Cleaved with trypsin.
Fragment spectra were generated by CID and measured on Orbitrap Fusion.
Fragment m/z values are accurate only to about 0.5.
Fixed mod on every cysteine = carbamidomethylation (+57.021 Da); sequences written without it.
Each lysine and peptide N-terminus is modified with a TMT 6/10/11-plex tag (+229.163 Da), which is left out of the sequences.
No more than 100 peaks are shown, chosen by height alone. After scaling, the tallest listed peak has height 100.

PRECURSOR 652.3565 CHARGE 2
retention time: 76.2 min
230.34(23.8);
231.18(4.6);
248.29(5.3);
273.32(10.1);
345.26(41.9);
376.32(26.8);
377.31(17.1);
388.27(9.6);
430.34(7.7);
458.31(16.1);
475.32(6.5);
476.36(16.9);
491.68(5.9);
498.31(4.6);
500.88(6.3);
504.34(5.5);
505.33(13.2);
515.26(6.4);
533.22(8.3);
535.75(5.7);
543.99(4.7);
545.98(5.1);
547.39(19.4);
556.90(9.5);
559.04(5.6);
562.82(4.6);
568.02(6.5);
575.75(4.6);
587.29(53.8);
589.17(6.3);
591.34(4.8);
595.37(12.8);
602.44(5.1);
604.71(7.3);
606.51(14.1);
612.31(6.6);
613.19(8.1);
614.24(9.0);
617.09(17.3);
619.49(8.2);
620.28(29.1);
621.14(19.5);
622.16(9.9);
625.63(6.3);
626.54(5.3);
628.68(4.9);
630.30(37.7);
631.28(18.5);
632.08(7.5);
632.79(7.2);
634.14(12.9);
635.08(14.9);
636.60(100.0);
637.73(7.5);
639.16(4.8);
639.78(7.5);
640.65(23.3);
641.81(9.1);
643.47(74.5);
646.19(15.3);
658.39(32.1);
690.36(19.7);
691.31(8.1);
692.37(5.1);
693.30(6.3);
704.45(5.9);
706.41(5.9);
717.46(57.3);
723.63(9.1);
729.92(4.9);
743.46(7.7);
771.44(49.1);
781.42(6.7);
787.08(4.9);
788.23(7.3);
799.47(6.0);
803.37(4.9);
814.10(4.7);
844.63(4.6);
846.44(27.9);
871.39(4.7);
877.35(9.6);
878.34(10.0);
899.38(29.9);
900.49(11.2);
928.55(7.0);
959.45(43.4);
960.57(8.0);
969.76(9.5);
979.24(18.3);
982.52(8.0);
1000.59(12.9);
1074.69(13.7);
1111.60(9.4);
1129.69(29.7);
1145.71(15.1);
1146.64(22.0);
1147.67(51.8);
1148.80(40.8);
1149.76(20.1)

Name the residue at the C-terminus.
That is arginine (R).

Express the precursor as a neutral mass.
It is 1302.698 Da, since (m/z − 1.00728) × 2 gives that value.

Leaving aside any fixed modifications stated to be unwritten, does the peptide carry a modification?
No, there is none to report.

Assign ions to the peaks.
533.22: y4 | 646.19: y5 | 717.46: y6 | 846.44: y7 | 959.45: y8 | 345.26: b1 | 458.31: b2 | 587.29: b3 | 658.39: b4 | 771.44: b5 | 899.38: b6 | 1000.59: b7 | 1129.69: b8 | 388.27: y3-NH3 | 515.26: y4-H2O | 982.52: b7-H2O | 1111.60: b8-H2O | 430.34: a2 | 743.46: a5 | 643.47: p-H2O++ | 900.49: b6 13C | 960.57: y8 13C

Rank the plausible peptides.
#1 DLEALQTER: 0.99

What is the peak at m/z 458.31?
Identity of m/z 458.31: b2 - the first 2 residues (DL), charge 1+.